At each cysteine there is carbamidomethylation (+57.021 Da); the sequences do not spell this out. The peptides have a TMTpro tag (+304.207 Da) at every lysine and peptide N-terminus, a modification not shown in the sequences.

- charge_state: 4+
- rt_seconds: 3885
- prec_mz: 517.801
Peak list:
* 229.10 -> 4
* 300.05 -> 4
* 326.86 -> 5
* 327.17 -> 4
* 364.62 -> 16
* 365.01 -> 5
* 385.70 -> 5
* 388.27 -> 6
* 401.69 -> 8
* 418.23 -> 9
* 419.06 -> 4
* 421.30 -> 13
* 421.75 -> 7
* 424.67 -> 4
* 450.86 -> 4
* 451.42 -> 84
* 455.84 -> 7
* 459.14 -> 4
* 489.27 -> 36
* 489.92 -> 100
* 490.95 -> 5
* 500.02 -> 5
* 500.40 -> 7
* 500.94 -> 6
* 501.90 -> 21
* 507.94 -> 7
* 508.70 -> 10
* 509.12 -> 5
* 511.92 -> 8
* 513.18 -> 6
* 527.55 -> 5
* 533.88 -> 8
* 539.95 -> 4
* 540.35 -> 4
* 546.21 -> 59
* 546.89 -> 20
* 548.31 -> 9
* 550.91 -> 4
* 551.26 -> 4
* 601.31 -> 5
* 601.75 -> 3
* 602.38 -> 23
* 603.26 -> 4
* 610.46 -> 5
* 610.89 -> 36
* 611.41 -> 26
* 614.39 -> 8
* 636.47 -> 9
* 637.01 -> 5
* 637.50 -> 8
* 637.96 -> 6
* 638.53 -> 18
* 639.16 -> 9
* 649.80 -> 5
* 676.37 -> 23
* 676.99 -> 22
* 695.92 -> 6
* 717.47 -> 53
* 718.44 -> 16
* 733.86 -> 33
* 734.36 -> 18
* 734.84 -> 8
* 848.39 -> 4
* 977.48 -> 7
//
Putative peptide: LALDMEIHAYRK
Estimated probability: 0.99
Could also be: none found
Explained intensity: 49% | Cleavages seen: 7 of 11 | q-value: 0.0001 | Protein: Prelamin-A/C (LMNA, P02545) | Observed mass: 2067.175 Da
What each peak is:
m/z 451.42: y1 or y8³⁺
m/z 546.21: y6²⁺ or b7²⁺
m/z 717.47: b4
m/z 610.89: y7²⁺
m/z 489.27: b2 or b6²⁺
m/z 733.86: y9²⁺
m/z 676.37: y8²⁺
m/z 602.38: b3
m/z 364.62: y6³⁺
m/z 718.44: b4 isotope
m/z 421.30: y4²⁺
m/z 418.23: b1
m/z 614.39: b8²⁺
m/z 977.48: b6
m/z 649.80: b9²⁺
m/z 385.70: y3²⁺
m/z 848.39: b5
m/z 603.26: b3 isotope

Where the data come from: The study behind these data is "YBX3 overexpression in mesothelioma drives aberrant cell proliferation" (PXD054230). The sample analysed here came from Homo sapiens. Sample details: material: cultured cells; mixed conditions: mesothelioma patient-derived cell lines 7T, 8T, 13T and healthy primary control cells. The digestion used trypsin. MS instrument: Orbitrap Fusion Lumos | fragmentation: CID. Fragment m/z values are accurate only to about 0.5.